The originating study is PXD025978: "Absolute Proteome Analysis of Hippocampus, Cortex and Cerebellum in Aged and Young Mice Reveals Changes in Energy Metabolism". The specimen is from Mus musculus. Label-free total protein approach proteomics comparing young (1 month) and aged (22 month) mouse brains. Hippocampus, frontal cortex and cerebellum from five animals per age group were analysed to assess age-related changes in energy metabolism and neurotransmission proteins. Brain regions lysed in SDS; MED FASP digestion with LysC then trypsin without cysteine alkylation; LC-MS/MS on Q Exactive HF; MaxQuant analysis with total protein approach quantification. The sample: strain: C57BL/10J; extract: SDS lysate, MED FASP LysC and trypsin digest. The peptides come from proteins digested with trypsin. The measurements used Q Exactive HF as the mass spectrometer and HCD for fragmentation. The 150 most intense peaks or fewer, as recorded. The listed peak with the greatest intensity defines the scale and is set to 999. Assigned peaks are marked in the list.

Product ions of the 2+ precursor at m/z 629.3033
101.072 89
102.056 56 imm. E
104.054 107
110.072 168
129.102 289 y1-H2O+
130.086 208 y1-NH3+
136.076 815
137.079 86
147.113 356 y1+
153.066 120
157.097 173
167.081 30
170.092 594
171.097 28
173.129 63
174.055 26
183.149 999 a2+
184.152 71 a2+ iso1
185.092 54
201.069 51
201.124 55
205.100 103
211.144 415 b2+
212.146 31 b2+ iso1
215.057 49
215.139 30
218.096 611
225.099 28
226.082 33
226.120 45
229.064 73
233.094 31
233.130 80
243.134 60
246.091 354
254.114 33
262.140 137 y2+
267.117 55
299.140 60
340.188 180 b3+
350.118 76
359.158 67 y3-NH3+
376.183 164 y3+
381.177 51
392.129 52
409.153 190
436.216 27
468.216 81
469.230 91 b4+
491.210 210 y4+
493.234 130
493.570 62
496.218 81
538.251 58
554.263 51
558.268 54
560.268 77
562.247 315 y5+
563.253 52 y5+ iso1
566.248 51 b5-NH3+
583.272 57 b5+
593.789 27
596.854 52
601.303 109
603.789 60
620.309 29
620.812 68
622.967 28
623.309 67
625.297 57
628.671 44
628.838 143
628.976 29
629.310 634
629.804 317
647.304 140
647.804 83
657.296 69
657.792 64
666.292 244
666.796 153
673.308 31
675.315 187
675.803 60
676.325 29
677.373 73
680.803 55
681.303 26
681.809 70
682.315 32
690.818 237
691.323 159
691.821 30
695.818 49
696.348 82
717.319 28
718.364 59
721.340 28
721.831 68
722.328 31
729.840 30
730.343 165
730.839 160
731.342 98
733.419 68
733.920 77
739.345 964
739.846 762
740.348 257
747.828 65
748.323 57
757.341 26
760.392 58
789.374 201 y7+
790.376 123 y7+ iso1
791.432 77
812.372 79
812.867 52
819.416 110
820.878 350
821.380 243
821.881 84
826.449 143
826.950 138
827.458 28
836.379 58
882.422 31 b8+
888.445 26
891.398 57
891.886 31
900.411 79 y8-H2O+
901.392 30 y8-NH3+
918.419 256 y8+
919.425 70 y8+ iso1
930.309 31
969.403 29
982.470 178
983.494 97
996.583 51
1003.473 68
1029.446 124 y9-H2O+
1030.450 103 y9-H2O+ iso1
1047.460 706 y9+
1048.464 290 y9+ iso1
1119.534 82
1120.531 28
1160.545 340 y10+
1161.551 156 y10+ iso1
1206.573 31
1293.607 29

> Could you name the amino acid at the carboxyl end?
Lysine, i.e. K.

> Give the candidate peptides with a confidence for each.
PLEENLADNDK, probability 0.99

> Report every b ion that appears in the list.
b2, b3, b4, b5 and b8.

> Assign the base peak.
m/z 183.149 is identified as a2+, representing the first 2 residues (PL), charge 1+, minus CO.